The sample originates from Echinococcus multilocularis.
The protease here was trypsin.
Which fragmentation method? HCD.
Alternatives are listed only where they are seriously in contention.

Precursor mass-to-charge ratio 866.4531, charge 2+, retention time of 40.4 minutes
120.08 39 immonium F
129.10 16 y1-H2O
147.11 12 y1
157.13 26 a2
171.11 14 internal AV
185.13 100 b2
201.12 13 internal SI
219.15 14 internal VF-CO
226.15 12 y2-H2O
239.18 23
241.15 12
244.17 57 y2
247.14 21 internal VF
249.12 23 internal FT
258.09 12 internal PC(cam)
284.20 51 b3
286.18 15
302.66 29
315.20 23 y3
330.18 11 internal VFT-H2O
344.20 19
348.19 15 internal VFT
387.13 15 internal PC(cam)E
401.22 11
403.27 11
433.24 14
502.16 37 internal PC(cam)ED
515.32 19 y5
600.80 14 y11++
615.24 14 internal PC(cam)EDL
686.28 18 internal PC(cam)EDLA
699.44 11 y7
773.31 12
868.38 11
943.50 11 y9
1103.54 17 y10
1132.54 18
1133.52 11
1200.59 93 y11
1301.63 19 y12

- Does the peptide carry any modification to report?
  The answer is yes: carbamidomethylation on C7.

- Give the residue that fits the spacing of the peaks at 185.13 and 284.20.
  Here the gap is 99.07, a match for valine (V) with its residue mass of 99.07.

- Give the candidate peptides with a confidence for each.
  LAVFTPC(cam)EDLASIAPK - very high, 99%